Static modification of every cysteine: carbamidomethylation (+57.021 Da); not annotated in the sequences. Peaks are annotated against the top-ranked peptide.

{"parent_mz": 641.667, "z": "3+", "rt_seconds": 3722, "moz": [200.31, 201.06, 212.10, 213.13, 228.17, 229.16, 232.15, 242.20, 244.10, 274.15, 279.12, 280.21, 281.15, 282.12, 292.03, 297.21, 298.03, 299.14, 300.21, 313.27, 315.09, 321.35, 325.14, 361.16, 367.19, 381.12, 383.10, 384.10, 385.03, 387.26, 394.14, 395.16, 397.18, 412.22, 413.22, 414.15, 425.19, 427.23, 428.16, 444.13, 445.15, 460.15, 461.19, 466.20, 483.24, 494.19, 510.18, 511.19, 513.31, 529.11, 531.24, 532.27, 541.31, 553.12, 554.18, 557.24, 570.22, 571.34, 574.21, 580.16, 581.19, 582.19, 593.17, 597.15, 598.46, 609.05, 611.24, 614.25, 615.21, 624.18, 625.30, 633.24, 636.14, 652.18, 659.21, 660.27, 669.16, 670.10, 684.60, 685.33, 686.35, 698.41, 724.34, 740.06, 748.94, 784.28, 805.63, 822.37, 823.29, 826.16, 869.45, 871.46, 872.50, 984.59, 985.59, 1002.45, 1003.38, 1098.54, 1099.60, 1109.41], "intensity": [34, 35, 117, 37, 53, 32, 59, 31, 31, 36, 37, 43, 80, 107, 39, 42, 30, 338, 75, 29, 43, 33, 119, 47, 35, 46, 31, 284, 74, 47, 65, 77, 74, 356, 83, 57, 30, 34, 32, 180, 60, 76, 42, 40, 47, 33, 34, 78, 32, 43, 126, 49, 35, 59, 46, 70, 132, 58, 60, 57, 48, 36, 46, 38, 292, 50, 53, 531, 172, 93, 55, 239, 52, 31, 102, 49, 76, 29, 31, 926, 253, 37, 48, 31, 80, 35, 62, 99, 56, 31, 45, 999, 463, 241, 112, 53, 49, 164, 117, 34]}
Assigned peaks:
- y(2) +GR, 232.15
- y(3) +E, 361.16
- y(4) +V, 460.15
- y(5) +A, 531.24
- y(6) +Q, 659.21
- y(7) +Y, 822.37
- b(3) +PLA, 282.12
- b(4) +D, 397.18
- b(6) +IT, 611.24
- b(7) +L, 724.34
- b(8)²⁺ +Y, 444.13
- b(9) +D, 1002.45
- b(11)²⁺ +VY, 633.24
- y(5) iso1, 532.27
- y(6) iso1, 660.27
- y(7) iso1, 823.29
Candidate sequences: {"PLADITLYDVYQAVEGR": "strong"}
Molecular formula: C87H135N21O28 | Backbone bonds with an ion: 12 of 16 | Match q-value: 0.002 | Source protein: Putative HTH-type transcriptional regulator YwgB (ywgB, P71047) | Residues: 70-86 | Species: Bacillus subtilis | Stretches of unproven order: P1-A3, I5-T6, G16-R17

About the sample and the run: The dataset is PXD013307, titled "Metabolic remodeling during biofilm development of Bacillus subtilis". Species of origin: Bacillus subtilis subsp. subtilis NCIB 3610 = ATCC 6051 = DSM 10. The sample: strain: NCIB 3610; material: pellicle biofilm cells; time: 28 h. Protease for the digest: trypsin. Note that fragmentation was by HCD. Fragment tolerance: 0.5 m/z.